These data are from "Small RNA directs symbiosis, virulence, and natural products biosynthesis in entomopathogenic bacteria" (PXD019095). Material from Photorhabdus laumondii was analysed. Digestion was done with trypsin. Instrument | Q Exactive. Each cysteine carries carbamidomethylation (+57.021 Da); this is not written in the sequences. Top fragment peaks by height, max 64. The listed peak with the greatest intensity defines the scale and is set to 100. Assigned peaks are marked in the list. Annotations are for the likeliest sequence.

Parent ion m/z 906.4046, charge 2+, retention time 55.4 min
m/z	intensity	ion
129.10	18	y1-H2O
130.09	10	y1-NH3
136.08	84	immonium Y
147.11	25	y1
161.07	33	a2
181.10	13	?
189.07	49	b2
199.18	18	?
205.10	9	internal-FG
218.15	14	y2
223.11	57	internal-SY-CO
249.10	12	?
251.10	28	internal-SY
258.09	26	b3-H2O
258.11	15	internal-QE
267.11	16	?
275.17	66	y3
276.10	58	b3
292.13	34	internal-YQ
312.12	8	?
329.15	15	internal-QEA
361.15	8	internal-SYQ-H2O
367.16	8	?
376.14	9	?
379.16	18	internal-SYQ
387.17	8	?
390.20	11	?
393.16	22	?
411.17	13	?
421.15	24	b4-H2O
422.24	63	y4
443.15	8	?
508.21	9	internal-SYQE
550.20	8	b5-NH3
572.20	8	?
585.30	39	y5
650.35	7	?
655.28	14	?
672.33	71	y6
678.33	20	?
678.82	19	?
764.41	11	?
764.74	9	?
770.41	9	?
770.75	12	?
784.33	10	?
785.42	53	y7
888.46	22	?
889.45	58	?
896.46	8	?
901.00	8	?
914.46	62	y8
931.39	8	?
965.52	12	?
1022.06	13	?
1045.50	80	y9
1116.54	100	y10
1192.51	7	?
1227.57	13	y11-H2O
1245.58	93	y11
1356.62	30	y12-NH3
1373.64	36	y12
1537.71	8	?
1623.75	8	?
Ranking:
#1 GMSYQEAMELSYFGAK (prob. 0.99)
Modifications: none | Molecular formula: C80H118N18O26S2 | Monoisotopic mass: 1810.7906 Da | Precursor mass error: +2.2 ppm | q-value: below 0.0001 | Protein match: Bifunctional aspartokinase/homoserine dehydrogenase (thrA, A0A6L9JP66) | Location: 248-263 | Measured neutral mass: 1810.795 Da | Order taken from the database: G1-M2